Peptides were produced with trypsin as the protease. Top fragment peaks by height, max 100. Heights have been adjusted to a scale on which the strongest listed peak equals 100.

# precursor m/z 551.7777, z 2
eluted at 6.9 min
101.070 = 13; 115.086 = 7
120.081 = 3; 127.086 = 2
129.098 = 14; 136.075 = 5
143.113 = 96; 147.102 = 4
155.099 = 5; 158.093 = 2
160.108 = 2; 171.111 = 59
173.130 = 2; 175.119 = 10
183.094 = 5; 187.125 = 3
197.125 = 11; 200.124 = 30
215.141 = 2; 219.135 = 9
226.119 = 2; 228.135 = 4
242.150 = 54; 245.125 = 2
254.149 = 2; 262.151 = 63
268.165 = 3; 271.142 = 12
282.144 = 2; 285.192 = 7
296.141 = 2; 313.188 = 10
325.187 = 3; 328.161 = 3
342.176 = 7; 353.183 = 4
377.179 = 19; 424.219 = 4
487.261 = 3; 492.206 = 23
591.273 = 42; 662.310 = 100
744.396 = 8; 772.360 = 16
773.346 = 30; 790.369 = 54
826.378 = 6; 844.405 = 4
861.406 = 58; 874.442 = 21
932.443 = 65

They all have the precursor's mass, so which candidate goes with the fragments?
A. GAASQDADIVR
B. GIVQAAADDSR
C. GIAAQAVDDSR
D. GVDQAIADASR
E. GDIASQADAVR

C
b and y ions matched to peaks: 1 for A, 6 for B, 13 for C, 2 for D and 1 for E.

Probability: 0.99
Peak labels:
m/z 101.070: immonium Q
m/z 158.093: y1-NH3
m/z 171.111: b2
m/z 175.119: y1
m/z 242.150: b3
m/z 245.125: y2-NH3
m/z 262.151: y2
m/z 271.142: AAQ internal
m/z 285.192: a4
m/z 296.141: y5++
m/z 313.188: b4
m/z 342.176: AAQA internal
m/z 377.179: y3
m/z 424.219: b5-NH3
m/z 492.206: y4
m/z 591.273: y5
m/z 662.310: y6
m/z 772.360: y7-H2O
m/z 773.346: y7-NH3
m/z 790.369: y7
m/z 861.406: y8
m/z 932.443: y9